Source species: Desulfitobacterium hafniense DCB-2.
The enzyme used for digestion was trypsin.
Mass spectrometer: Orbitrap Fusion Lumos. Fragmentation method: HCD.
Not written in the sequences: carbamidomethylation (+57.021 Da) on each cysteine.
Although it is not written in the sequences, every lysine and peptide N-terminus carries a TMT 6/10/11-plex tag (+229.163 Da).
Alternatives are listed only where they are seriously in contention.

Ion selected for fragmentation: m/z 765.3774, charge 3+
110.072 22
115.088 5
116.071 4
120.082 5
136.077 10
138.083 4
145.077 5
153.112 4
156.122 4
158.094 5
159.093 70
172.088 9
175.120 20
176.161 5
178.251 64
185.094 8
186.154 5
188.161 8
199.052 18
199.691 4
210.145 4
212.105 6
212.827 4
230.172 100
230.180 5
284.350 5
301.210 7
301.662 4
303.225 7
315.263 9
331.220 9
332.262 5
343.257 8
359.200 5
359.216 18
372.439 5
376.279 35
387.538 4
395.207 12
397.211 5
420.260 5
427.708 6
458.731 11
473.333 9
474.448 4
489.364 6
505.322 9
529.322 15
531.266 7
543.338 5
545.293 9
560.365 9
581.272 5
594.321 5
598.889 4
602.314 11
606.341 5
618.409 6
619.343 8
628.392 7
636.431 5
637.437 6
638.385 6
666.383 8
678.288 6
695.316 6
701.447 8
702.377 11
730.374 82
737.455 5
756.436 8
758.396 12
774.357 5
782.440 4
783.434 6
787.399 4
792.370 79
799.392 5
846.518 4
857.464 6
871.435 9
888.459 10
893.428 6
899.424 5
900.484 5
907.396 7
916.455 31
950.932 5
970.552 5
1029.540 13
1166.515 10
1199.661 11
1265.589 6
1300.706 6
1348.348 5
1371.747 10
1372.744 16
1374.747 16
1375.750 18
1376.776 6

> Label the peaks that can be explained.
175.120 → y1
395.207 → y3
581.272 → y5
695.316 → y6
792.370 → y7
907.396 → y8
1166.515 → y11
1265.589 → y12
545.293 → b3
602.314 → b4
730.374 → b5
916.455 → b6
1029.540 → b7
1300.706 → b10
158.094 → y1-NH3
678.288 → y6-NH3
774.357 → y7-H2O
899.424 → b6-NH3
702.377 → a5
888.459 → a6
136.077 → imm(Y)
159.093 → imm(W)
230.172 → intact tag

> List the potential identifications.
NSNGQWLVATSDPNGEGYR
Reliability: confident

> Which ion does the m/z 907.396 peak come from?
The ion y8 accounts for m/z 907.396: the last 8 residues (DPNGEGYR), charge 1+.

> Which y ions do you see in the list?
y1, y3, y5, y6, y7, y8, y11 and y12.

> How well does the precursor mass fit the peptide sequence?
Theory gives m/z 765.3715; the error is then +7.7 ppm.

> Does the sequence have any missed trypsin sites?
It has none.